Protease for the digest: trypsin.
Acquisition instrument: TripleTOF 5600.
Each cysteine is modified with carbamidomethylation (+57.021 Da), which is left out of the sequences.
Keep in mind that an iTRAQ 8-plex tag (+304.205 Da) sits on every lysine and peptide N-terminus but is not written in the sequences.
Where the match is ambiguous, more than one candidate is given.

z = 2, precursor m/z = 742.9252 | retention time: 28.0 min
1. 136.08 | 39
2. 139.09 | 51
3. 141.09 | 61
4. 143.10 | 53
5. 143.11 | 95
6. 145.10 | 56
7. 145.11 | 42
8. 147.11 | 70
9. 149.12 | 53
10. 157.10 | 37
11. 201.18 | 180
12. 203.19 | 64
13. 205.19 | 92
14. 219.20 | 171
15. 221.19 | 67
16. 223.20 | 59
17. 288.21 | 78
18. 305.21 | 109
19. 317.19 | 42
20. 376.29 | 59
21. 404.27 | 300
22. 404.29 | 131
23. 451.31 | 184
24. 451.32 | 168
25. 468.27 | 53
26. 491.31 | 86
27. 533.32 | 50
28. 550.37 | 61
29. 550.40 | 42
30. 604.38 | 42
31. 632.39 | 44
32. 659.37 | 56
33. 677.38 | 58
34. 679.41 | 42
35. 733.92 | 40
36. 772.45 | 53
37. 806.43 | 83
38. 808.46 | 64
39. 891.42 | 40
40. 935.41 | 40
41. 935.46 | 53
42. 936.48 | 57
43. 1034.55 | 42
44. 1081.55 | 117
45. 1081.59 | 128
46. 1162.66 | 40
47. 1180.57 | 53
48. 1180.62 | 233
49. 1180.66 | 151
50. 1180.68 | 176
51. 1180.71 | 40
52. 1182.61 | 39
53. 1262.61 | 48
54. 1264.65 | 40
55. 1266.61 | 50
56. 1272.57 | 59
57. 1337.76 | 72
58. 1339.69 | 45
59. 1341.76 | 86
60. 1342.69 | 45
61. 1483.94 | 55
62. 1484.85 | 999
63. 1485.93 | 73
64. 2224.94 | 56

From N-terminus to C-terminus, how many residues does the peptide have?
Peptide length = 7 residues.

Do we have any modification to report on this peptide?
Nope.

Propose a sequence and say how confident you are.
VSWEEVK (strong)

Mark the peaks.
{"451.32": "y1", "679.41": "y3", "808.46": "y4", "1081.59": "y6", "404.27": "b1", "491.31": "b2", "677.38": "b3", "806.43": "b4", "935.46": "b5", "1034.55": "b6", "659.37": "b3-H2O", "376.29": "a1", "733.92": "parent-H2O++", "1484.85": "parent"}

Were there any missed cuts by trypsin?
The peptide contains none.

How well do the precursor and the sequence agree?
Calc. m/z 742.9321, error -9.3 ppm.